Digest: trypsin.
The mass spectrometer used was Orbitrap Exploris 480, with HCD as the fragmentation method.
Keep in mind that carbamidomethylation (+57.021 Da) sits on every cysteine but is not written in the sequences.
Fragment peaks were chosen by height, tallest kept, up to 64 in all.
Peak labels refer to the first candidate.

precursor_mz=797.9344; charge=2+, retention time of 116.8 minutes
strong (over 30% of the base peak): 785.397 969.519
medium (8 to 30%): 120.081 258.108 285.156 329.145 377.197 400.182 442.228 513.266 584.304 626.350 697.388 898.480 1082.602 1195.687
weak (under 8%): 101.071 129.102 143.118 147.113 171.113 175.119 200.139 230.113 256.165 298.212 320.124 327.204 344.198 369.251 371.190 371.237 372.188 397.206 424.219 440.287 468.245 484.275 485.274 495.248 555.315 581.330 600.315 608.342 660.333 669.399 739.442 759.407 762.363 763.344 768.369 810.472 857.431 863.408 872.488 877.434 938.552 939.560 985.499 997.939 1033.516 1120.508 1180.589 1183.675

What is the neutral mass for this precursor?
1593.854 Da = 2 × (m/z − 1.00728).

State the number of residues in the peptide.
16 amino acid residues.

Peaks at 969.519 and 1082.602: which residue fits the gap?
The spacing comes out at 113.083. That corresponds to leucine or isoleucine (L/I), residue mass 113.084.

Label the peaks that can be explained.
175.12 -> y1 +R, 377.20 -> y3 +AM, 785.40 -> y7, 898.48 -> y8 +L, 969.52 -> y9 +A, 1082.60 -> y10 +L, 1195.69 -> y11 +L, 258.11 -> b3 +AAD, 329.15 -> b4 +A, 400.18 -> b5 +A, 513.27 -> b6 +L, 626.35 -> b7 +L, 697.39 -> b8 +A, 810.47 -> b9 +L, 768.37 -> y7-NH3, 608.34 -> b7-H2O, 230.11 -> a3, 372.19 -> a5, 485.27 -> a6, 256.17 -> internal AAL, 298.21 -> internal ALL, 369.25 -> internal AALL, 371.19 -> internal DAAL

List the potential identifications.
AADAALLALPPVDAMR (99%)
Probably co-isolated: LDKSPAFILTQFGLTGDNVTEK, charge 3, m/z 798.76; its peaks: 147.11 -> y1, 759.41 -> b7, 762.36 -> y7, 863.41 -> y8, 872.49 -> b8, 1033.52 -> y10, 1180.59 -> y11